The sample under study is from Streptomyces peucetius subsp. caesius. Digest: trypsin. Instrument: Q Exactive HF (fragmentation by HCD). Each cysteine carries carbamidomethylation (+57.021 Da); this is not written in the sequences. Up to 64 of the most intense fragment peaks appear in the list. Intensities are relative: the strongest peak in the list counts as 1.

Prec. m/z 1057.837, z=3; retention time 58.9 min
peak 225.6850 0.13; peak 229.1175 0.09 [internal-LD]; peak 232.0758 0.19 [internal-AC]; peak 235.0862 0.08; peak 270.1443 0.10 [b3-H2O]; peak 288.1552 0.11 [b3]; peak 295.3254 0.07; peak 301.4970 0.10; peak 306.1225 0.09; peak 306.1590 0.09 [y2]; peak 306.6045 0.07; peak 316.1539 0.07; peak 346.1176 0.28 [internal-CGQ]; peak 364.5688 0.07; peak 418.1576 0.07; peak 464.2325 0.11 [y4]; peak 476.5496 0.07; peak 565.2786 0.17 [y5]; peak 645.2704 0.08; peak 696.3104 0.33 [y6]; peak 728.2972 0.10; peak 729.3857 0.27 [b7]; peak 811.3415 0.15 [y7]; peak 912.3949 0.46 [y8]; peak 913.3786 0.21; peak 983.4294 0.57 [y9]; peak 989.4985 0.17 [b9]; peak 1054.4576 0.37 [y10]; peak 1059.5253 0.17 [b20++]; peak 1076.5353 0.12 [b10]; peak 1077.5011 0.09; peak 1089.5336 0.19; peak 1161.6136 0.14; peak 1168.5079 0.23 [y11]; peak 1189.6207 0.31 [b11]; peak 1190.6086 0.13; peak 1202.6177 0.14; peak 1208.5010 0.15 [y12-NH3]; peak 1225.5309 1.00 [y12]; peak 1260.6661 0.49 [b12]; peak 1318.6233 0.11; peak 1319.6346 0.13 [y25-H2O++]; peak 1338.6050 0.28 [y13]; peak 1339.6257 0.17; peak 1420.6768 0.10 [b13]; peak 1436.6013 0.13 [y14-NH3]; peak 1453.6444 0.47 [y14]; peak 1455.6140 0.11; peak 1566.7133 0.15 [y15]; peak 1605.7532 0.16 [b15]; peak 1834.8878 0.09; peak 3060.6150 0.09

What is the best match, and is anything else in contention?
1. SLSLDGRPYSIACGQIDIGNAATDMTSAMR	0.99

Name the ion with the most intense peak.
The identity of the m/z 1225.5309 peak is y12: the last 12 residues (GNAATDMTSAMR), charge 1+.

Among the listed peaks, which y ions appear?
y2, y4, y5, y6, y7, y8, y9, y10, y11, y12, y13, y14 and y15.

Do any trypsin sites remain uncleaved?
No missed sites.